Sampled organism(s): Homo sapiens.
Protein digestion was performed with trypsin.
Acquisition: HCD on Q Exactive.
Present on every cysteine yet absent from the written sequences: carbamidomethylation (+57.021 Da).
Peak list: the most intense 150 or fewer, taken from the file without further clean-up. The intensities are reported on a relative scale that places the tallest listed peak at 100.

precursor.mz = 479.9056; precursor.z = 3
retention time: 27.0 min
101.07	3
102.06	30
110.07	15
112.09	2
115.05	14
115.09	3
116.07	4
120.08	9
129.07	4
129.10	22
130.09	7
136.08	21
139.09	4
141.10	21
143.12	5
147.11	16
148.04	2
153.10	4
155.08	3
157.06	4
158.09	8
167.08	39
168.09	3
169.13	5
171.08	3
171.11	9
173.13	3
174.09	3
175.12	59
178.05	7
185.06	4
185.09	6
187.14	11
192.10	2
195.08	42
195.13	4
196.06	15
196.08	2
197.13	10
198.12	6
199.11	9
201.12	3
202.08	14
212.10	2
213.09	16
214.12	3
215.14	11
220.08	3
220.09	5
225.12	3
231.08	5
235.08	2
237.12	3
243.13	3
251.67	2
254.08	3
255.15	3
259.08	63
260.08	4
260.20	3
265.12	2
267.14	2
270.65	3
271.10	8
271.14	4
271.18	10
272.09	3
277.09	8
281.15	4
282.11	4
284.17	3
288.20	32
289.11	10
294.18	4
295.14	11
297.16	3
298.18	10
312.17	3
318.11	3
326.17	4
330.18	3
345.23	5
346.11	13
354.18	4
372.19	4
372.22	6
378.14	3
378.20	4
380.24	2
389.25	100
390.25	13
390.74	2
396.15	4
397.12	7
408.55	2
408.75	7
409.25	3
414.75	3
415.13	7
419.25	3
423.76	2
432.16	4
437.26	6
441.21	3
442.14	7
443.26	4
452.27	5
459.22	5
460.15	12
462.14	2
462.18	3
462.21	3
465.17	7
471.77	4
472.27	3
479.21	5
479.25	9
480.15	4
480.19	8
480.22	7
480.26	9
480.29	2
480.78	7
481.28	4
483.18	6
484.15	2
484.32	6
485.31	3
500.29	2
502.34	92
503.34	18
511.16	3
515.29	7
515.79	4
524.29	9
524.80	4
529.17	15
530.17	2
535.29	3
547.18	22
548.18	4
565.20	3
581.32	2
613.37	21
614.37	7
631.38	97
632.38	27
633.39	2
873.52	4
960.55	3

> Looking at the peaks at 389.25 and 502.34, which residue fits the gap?
Observed difference: 113.09. Matching residue: leucine or isoleucine (L/I). Residue mass: 113.08.

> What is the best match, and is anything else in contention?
{"EM[+15.9949]SNSK[+114.0429]ELTLR": 0.99}

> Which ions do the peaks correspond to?
y(3)+ = 389.25; y(5)+ = 631.38; y(4)+ = 502.34; b(2)-H2O+ = 259.08; y(1)+ = 175.12; y(2)+ = 288.20; a(1)+ = 102.06; y(5)+ isotope = 632.38; b(5)-H2O+ = 547.18; y(5)-H2O+ = 613.37; y(4)+ isotope = 503.34; b(2)-CH4SO+ = 213.09; internal SN = 202.08; b(3)-H2O+ = 346.11; y(3)+ isotope = 390.25; b(4)-H2O+ = 460.15; internal LT-CO = 187.14; internal LT = 215.14; y(2)-NH3+ = 271.18; internal LT-H2O = 197.13; internal SNS = 289.11; internal SNS-H2O = 271.10; y(1)-NH3+ = 158.09; b(2)+ = 277.09; y(5)-H2O+ isotope = 614.37; y(6)++ = 437.26; y(3)-NH3+ = 372.22; y(4)-H2O+ = 484.32; internal SK[+114.0429]E = 459.22; y(7)-H2O++ = 471.77; b(5)-H2O+ isotope = 548.18; internal K[+114.0429]E = 372.19; y(3)++ = 195.13; b(2)-H2O+ isotope = 260.08; y(6)+ = 873.52; internal K[+114.0429]E-H2O = 354.18; internal SK[+114.0429]-H2O = 312.17; y(7)+ = 960.55; internal EL-H2O = 225.12; y(4)-NH3+ = 485.31; y(7)-H2O++ isotope = 472.27; internal SK[+114.0429]E-H2O = 441.21; internal SK[+114.0429] = 330.18; internal EL = 243.13; internal SN-CO = 174.09; b(5)+ = 565.20; y(9)++ = 581.32; immonium R-NH3 = 112.09; y(4)++ = 251.67; internal M[+15.9949]S = 235.08; y(5)+ 2nd isotope = 633.39

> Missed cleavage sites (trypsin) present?
No, none.

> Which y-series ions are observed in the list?
y1, y2, y3, y4, y5, y6, y7 and y9.

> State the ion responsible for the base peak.
Identity of m/z 389.25: y(3)+ - the last 3 residues (TLR), charge 1+.

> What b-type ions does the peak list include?
b2 and b5.